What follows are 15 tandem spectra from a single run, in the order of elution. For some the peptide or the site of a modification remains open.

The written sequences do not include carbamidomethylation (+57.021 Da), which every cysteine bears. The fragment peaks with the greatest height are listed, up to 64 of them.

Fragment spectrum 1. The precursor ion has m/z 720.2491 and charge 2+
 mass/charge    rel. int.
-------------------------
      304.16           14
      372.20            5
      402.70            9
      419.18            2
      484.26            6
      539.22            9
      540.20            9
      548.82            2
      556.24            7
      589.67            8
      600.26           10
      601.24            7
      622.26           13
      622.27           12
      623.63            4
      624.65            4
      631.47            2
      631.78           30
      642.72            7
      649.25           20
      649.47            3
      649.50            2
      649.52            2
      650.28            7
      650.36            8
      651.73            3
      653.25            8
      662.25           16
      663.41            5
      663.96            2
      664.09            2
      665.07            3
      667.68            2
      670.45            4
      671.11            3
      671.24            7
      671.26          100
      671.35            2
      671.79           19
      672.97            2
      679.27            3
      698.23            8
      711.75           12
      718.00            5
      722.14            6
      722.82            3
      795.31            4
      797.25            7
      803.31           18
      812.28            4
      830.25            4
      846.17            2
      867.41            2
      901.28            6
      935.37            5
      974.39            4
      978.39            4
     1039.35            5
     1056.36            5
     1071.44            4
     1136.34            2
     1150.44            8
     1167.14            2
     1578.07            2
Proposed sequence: RNTS(+79.97)AS(+79.97)DEDER (confidence 95%)
PTMs: phosphorylation on S4 and phosphorylation on S6
Monoisotopic mass: 1438.4763 Da
Mass error: +5.1 ppm
Cleavages seen: 5 of 10
Interpreted peaks:
304.16: y_2
372.20: b_3
419.18: y_3
671.26: p-98(2+)
679.27: b_6-98
803.31: y_7-98
830.25: y_6
901.28: y_7
1136.34: b_9

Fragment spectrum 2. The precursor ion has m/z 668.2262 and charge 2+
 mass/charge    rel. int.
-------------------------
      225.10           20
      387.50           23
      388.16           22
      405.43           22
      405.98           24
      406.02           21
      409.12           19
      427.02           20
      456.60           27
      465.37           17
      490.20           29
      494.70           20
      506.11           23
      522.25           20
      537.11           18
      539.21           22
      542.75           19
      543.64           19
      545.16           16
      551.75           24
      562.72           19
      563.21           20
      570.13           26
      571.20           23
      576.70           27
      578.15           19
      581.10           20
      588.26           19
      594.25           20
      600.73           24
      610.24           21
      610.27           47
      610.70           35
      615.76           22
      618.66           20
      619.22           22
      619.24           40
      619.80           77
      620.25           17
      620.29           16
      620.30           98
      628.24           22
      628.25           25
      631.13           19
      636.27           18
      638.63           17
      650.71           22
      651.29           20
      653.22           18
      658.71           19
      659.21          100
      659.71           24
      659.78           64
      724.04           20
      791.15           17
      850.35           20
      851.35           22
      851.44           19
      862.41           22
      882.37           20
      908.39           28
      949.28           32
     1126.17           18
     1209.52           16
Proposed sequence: DRDGY(+79.97)SY(+79.97)GSR (confidence 25%); alternatively DRDGY(+79.97)S(+79.97)YGSR (confidence 15%); alternatively DRDGYS(+79.97)Y(+79.97)GSR (confidence 10%)
Interpreted peaks for the first candidate:
610.70: y_9(2+)
619.24: p-98(2+)
659.21: p-18(2+)
659.71: p-17(2+)
949.28: y_7

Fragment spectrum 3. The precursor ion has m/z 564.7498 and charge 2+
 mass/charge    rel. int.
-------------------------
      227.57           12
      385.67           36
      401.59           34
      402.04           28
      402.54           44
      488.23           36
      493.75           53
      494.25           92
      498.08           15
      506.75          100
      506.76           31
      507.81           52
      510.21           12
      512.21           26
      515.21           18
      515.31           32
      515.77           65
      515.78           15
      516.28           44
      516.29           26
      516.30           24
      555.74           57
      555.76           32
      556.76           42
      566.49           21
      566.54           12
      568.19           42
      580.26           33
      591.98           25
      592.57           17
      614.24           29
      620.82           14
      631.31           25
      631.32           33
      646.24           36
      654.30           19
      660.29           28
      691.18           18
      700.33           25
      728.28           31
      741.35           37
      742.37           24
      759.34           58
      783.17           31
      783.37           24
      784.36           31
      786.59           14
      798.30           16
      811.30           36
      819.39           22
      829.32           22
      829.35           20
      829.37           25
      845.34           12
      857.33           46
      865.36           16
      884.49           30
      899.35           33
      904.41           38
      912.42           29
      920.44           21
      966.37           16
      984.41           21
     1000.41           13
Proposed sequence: KTTS(+79.97)TEEPR (confidence 95%)
PTMs: phosphorylation on S4
Monoisotopic mass: 1127.4860 Da
Mass error: -0.8 ppm
Cleavages seen: 6 of 8
Interpreted peaks:
515.77: p-98(2+)
555.74: p-18(2+)
631.31: y_5
700.33: y_6-98
728.28: b_6
759.34: b_7-98
798.30: y_6
857.33: b_7
899.35: y_7
1000.41: y_8

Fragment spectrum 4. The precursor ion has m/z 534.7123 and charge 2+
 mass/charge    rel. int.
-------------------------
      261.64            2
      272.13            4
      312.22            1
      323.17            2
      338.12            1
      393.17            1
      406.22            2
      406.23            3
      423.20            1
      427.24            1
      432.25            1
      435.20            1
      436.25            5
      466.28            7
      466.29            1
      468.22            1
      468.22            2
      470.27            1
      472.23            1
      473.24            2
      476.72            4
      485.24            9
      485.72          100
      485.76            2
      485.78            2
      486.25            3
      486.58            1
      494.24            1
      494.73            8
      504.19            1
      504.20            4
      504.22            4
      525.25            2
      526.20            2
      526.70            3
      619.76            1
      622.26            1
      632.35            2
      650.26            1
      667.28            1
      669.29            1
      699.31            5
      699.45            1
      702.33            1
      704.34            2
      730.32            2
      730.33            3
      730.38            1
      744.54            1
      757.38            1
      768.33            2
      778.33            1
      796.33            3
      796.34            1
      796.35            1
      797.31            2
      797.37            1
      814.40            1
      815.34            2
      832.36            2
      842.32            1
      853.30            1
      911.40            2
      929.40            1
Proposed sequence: RDYS(+79.97)YER (confidence 98%)
PTMs: phosphorylation on S4
Monoisotopic mass: 1067.4073 Da
Mass error: +2.5 ppm
Cleavages seen: 2 of 6
Interpreted peaks:
272.13: b_2
435.20: b_3
485.72: p-98(2+)
504.22: b_4-98
526.20: p-17(2+)
667.28: b_5-98
699.31: y_5-98
796.33: b_6-98

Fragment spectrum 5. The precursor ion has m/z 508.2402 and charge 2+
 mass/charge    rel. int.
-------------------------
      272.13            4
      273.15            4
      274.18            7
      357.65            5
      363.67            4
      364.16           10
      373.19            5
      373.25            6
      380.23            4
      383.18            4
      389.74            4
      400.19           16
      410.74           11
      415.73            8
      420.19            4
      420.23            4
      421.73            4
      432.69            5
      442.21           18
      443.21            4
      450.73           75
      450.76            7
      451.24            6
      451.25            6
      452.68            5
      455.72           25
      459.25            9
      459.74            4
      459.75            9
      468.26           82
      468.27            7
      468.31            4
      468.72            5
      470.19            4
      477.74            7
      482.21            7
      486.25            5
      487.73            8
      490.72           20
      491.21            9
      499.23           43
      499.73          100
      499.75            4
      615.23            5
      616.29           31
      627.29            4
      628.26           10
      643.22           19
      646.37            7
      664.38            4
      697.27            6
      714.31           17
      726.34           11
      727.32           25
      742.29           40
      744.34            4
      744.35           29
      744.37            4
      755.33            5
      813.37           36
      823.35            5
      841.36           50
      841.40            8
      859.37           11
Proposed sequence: DRQY(+79.97)VVR (confidence 99%)
PTMs: phosphorylation on Y4
Monoisotopic mass: 1014.4648 Da
Mass error: +1.0 ppm
Cleavages seen: 6 of 6
Interpreted peaks:
272.13: b_2
274.18: y_2
364.16: y_5-17(2+)
373.25: y_3
400.19: b_3
442.21: y_6-17(2+)
450.73: y_6(2+)
459.25: p-98(2+)
459.75: p-98(2+) 13C
499.23: p-18(2+)
499.73: p-17(2+)
615.23: a_4
616.29: y_4
643.22: b_4
727.32: y_5-17
742.29: b_5
744.35: y_5
813.37: a_6
823.35: b_6-18
841.36: b_6

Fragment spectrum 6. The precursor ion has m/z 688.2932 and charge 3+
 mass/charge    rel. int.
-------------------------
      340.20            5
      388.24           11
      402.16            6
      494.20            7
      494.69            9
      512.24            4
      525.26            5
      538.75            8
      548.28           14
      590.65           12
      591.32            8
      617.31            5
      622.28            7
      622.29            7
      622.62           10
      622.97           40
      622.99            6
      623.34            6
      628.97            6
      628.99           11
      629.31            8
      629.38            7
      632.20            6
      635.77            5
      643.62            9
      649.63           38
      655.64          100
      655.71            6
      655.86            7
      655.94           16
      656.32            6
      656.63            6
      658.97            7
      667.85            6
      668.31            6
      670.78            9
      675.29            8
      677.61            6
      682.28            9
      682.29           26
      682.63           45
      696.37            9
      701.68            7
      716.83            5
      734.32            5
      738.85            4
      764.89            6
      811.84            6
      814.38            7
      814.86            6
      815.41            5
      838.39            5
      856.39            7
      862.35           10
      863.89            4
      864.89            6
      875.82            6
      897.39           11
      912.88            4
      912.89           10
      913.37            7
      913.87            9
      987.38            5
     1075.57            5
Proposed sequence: DDVAPESGDTT(+79.97)VKKPES(+79.97)K (confidence 45%); alternatively DDVAPESGDT(+79.97)TVKKPES(+79.97)K (confidence 10%)
Interpreted peaks for the first candidate:
538.75: y_8(2+)
655.64: p-98(3+)
668.31: y_5
675.29: y_11(2+)
682.29: p-18(3+)
682.63: p-17(3+)
987.38: b_10

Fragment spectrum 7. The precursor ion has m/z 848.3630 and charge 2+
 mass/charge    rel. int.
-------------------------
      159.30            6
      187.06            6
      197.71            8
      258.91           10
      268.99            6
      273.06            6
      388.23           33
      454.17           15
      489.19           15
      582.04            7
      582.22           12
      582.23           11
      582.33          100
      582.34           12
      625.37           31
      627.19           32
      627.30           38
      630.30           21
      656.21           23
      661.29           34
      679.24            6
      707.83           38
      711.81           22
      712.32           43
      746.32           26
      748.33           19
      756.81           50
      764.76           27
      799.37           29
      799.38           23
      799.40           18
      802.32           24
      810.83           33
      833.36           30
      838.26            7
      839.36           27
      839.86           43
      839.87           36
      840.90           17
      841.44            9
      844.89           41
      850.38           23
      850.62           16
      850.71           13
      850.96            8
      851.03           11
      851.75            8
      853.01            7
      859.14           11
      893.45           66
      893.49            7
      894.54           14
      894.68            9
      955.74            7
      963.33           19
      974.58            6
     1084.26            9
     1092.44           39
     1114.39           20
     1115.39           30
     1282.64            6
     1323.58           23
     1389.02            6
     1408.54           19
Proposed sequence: SDATNY(+79.97)ASHSPPVNR (confidence 90%)
PTMs: phosphorylation on Y6
Monoisotopic mass: 1694.7050 Da
Mass error: +3.8 ppm
Cleavages seen: 6 of 14
Interpreted peaks:
388.23: y_3
489.19: b_5
582.33: y_5
661.29: y_11(2+)
711.81: y_12(2+)
799.37: p-98(2+)
839.36: p-18(2+)
839.86: p-17(2+)
893.45: y_8
1114.39: b_10

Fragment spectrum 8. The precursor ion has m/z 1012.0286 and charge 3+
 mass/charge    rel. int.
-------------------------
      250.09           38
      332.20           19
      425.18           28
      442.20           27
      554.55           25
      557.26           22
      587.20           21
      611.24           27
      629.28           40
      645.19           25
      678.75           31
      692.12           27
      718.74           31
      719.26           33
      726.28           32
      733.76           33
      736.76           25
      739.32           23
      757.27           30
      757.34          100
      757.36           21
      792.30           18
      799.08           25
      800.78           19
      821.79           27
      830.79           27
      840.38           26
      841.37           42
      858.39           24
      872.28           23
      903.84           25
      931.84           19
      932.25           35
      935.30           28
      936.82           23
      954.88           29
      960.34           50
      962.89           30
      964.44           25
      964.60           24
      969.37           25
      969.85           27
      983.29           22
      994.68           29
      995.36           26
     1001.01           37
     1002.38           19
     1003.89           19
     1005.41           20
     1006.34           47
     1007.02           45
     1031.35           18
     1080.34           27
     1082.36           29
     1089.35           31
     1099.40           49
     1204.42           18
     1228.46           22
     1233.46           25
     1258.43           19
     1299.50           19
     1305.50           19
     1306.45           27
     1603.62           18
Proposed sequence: EELEQQTDGDCEEDEEEENDGET(+79.97)PK (confidence 90%)
PTMs: phosphorylation on T23
Monoisotopic mass: 3033.0714 Da
Mass error: -2.4 ppm
Cleavages seen: 11 of 24
Interpreted peaks:
425.18: y_3
611.24: y_5
629.28: b_5
678.75: y_11(2+)
726.28: y_6
739.32: b_6-18
757.34: b_6
800.78: y_13(2+)
840.38: b_7-18
841.37: b_7-17
858.39: b_7
936.82: y_15-17(2+)
969.37: y_8
1006.34: p-17(3+)
1031.35: y_17(2+)
1080.34: y_18-17(2+)
1258.43: y_21-18(2+)
1305.50: b_11

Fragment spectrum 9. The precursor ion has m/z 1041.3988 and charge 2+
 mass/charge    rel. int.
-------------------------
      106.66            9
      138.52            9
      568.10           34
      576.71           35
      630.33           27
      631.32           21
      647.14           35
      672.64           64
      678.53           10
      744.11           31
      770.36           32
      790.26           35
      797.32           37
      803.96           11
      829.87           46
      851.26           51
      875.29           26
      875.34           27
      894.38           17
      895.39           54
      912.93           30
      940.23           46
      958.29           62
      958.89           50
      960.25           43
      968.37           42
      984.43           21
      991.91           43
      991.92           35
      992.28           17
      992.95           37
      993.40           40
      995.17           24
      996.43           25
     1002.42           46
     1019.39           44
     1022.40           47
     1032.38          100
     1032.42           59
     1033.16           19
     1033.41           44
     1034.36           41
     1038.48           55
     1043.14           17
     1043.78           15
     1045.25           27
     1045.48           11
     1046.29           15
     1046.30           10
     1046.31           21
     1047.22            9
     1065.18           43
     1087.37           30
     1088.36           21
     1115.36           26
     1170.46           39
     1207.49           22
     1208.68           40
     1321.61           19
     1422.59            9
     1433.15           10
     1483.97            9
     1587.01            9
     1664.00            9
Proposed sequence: S(+79.97)HSPSSPDPDTPS(+79.97)PVGDSR (confidence 70%); alternatively S(+79.97)HSPSSPDPDT(+79.97)PSPVGDSR (confidence 10%); alternatively SHS(+79.97)PSSPDPDTPS(+79.97)PVGDSR (confidence 5%)
Interpreted peaks for the first candidate:
630.33: y_6
797.32: y_7
875.29: b_8
894.38: y_8
1032.38: p-18(2+)
1087.37: b_10
1207.49: y_11
1321.61: y_13-98

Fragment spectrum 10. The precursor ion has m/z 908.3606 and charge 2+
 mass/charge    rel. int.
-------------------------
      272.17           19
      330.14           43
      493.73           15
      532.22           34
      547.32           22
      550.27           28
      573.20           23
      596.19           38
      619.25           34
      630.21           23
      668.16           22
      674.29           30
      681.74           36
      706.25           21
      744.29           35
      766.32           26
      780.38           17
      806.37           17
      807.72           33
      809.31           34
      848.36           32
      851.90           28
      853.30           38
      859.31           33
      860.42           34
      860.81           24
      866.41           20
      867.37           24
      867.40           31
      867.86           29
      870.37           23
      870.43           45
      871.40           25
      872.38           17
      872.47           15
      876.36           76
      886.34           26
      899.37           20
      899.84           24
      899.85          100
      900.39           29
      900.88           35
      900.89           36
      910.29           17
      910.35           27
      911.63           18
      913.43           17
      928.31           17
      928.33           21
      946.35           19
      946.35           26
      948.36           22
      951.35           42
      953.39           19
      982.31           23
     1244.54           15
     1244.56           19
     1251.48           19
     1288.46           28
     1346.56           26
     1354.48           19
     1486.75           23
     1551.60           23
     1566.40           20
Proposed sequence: TPMYGS(+79.97)QTPM(+15.99)YGSGSR (confidence 50%); alternatively TPMYGSQT(+79.97)PM(+15.99)YGSGSR (confidence 25%); alternatively T(+79.97)PMYGSQTPM(+15.99)YGSGSR (confidence 10%)
Interpreted peaks for the first candidate:
330.14: b_3
532.22: b_5-18
619.25: b_6-98
809.31: y_14(2+)
848.36: b_8-98
870.37: y_8
876.36: p-64(2+)
899.37: p-18(2+)
899.84: p-17(2+)
928.33: b_8-18
946.35: b_8

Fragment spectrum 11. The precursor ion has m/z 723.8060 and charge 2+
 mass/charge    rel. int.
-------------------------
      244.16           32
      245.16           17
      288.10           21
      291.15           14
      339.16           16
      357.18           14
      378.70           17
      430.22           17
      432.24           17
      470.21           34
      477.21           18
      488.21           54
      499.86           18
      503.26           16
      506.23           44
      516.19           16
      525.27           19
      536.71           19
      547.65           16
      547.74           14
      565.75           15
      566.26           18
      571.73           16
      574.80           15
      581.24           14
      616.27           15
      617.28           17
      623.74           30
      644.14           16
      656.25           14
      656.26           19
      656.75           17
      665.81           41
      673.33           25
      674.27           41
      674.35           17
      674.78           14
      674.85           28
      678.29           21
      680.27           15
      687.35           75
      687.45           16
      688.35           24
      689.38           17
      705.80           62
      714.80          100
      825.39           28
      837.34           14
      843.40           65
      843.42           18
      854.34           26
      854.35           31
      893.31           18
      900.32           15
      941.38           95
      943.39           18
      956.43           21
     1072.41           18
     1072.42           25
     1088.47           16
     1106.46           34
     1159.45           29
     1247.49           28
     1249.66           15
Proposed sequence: VTSSMSS(+79.97)PSMQPK (confidence 98%)
PTMs: phosphorylation on S7
Monoisotopic mass: 1445.5932 Da
Mass error: +3.0 ppm
Cleavages seen: 9 of 12
Interpreted peaks:
244.16: y_2
357.18: b_4-18
488.21: b_5-18
503.26: y_4
506.23: b_5
536.71: y_9(2+)
623.74: y_11(2+)
674.27: y_12(2+)
687.35: y_6
714.80: p-18(2+)
843.40: y_8-98
854.35: y_7
941.38: y_8
1072.42: y_9
1159.45: y_10

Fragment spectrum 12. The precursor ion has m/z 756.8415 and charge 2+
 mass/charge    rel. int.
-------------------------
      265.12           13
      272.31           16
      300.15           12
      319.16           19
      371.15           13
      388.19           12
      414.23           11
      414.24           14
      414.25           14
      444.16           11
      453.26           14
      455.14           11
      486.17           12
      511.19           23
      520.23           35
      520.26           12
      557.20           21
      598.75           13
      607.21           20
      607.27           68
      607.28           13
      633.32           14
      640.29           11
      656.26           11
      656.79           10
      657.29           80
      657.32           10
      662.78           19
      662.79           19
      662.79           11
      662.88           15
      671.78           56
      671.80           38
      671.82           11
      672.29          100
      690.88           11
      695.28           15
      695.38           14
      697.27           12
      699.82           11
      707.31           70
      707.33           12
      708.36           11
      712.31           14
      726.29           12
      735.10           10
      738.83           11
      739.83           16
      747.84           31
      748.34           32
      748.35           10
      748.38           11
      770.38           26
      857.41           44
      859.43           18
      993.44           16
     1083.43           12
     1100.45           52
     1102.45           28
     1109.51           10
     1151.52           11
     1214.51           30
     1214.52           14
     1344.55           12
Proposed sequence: VAELY(+79.97)SIHNSGDK (confidence 99%)
PTMs: phosphorylation on Y5
Monoisotopic mass: 1511.6657 Da
Mass error: +1.8 ppm
Cleavages seen: 9 of 12
Interpreted peaks:
300.15: b_3
319.16: y_3
388.19: y_4-18
444.16: LY(+79.97)S internal
486.17: ELY(+79.97) internal
520.23: y_5
557.20: AELY(+79.97) internal
598.75: y_10-17(2+)
607.27: y_10(2+)
656.26: b_5
657.29: y_6
662.79: y_11-18(2+)
671.78: y_11(2+)
707.31: y_12(2+)
747.84: p-18(2+)
748.34: p-17(2+)
770.38: y_7
857.41: y_8
993.44: b_8
1083.43: y_9-17
1100.45: y_9

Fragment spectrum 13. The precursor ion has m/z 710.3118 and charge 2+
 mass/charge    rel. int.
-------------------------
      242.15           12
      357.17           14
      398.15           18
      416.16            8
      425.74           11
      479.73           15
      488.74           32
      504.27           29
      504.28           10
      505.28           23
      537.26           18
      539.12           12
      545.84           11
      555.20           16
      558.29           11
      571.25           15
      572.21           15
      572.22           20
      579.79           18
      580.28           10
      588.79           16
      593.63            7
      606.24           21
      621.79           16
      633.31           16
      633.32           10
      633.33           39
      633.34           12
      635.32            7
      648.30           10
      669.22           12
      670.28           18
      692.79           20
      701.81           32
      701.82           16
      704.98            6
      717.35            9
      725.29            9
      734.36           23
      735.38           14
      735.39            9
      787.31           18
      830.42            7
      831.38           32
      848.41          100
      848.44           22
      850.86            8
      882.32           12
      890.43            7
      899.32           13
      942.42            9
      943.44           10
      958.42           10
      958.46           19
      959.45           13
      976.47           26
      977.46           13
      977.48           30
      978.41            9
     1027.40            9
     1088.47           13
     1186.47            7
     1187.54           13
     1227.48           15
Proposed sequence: Y(+79.97)SLQNTEESLR (confidence 90%); alternatively YS(+79.97)LQNTEESLR (confidence 10%)
PTMs: phosphorylation on Y1
Monoisotopic mass: 1418.6079 Da
Mass error: +0.8 ppm
Cleavages seen: 6 of 10
Interpreted peaks for the first candidate:
242.15: LQ internal
416.16: a_3
479.73: y_8-18(2+)
488.74: y_8(2+)
504.28: y_4
572.21: b_4
579.79: y_10-18(2+)
580.28: y_10-17(2+)
588.79: y_10(2+)
633.32: y_5
669.22: b_5-17
701.81: p-17(2+)
717.35: y_6-17
734.36: y_6
787.31: b_6
831.38: y_7-17
848.41: y_7
899.32: b_7-17
958.46: y_8-18
959.45: y_8-17
976.47: y_8
977.48: y_8 13C
1027.40: b_8-18
1227.48: b_10-18

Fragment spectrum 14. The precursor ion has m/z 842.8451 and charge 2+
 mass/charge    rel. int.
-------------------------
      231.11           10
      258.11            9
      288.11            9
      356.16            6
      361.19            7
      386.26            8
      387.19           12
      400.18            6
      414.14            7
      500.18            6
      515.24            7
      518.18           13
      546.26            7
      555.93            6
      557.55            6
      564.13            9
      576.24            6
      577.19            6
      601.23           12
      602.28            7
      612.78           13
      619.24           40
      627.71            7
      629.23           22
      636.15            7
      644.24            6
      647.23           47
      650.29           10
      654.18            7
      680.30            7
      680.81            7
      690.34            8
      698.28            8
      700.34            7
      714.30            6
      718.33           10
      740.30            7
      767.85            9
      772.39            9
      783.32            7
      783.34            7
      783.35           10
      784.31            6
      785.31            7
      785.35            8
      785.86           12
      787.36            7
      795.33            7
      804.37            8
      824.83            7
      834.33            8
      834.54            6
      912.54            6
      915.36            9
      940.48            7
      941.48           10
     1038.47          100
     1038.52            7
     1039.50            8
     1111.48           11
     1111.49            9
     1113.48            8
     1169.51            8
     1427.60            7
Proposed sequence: EESDWPASGSSS(+79.97)PLR (confidence 60%); alternatively EESDWPASGSS(+79.97)SPLR (confidence 15%); alternatively EESDWPASGS(+79.97)SSPLR (confidence 10%)
Interpreted peaks for the first candidate:
400.18: PASGS internal
612.78: y_11(2+)
619.24: a_5
629.23: b_5-18
647.23: b_5
772.39: y_8-98
783.34: y_7
834.33: p-17(2+)
940.48: y_10-98
1038.47: y_10

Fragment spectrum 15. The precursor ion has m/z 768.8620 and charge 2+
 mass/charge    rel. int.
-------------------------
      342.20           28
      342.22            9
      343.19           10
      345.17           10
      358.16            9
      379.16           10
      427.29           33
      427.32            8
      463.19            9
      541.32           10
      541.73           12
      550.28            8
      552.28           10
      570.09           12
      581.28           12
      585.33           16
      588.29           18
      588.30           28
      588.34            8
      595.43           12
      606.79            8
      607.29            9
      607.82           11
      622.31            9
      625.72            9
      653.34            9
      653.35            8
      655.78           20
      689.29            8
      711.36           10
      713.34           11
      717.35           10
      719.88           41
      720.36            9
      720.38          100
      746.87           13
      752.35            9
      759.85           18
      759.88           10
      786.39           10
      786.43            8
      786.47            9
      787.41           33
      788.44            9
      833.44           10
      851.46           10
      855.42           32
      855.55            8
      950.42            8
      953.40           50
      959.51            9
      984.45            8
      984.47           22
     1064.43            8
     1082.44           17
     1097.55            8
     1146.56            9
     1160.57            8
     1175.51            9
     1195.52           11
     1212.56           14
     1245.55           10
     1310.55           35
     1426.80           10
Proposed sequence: LIDLESPT(+79.97)PESQK (confidence 55%); alternatively LIDLES(+79.97)PTPESQK (confidence 45%)
Interpreted peaks for the first candidate:
342.20: b_3
345.17: y_3-17
541.73: y_9(2+)
588.30: y_5
606.79: y_11-98(2+)
607.29: y_11-98(2+) 13C
653.35: b_6-18
655.78: y_11(2+)
719.88: p-98(2+)
759.85: p-18(2+)
851.46: b_8-98
855.42: y_8-98
953.40: y_8
984.47: y_9-98
1064.43: y_9-18
1082.44: y_9
1097.55: y_10-98
1175.51: b_10
1195.52: y_10
1212.56: y_11-98
1310.55: y_11

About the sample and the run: Material from Homo sapiens was analysed. Experimental condition: strain: HEK293T; material: cell lysate; extract: TiO2 phosphopeptide enrichment. For digestion, trypsin was used.